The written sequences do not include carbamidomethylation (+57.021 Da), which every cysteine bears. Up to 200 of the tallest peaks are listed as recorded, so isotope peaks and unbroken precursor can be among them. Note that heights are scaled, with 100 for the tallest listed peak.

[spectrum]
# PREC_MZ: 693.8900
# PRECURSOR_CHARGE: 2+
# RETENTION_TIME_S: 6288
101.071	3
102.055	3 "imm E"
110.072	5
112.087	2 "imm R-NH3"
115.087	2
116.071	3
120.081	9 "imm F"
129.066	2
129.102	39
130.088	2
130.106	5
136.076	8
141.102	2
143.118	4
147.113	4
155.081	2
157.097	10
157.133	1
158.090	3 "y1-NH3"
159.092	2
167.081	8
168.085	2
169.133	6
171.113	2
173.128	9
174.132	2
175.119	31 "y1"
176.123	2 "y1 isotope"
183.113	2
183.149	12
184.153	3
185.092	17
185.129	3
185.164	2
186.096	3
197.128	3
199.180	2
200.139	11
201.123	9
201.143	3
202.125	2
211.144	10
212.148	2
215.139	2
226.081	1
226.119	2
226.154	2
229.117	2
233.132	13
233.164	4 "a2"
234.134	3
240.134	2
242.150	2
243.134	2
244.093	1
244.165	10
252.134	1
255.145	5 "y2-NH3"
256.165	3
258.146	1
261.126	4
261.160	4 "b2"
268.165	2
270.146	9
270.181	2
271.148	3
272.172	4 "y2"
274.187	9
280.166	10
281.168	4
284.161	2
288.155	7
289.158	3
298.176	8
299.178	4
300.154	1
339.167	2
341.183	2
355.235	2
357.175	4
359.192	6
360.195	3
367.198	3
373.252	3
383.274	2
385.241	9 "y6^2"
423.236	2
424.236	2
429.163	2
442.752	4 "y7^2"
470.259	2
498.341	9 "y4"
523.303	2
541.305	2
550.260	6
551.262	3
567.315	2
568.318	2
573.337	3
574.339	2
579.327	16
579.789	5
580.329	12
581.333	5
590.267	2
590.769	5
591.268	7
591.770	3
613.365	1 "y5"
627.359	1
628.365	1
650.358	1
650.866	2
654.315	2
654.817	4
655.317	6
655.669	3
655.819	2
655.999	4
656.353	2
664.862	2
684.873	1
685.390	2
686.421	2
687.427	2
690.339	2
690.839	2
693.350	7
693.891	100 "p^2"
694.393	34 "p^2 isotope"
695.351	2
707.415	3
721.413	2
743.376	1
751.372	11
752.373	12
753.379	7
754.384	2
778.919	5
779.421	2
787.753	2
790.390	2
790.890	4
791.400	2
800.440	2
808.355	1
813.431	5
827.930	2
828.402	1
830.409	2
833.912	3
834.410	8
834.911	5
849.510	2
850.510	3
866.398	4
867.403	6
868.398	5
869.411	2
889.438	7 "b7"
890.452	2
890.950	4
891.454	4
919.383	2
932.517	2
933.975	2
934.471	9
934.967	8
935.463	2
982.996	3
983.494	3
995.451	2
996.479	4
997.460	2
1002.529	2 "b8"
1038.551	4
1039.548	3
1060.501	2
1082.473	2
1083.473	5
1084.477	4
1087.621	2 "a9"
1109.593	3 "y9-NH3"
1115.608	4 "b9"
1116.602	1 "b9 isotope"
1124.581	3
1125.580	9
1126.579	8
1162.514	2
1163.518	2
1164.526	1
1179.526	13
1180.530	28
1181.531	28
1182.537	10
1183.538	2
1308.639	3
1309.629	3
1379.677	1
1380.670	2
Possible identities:
1. LFLEDRDLLPR - firm
Mods: none
Molecular formula: C63H103N17O18
Mass error: -0.9 ppm
Share of listed intensity explained: 24%
Cleavages seen: 8 of 10
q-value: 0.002
From protein: Single Ig IL-1-related receptor (Sigirr, Q9JLZ8)
Protein positions: 196-206
Order not fixed by the main ion series: L1-F2, L3-E4

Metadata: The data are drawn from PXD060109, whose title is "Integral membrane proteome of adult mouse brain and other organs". The biological material was derived from Mus musculus. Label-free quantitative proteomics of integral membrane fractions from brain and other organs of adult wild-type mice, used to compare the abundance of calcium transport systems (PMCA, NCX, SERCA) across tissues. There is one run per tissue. The sample: genotype: wild type; material: kidney; extract: integral membrane fraction (carbonate-extracted); time: adult. Enzymatic digestion was performed using trypsin.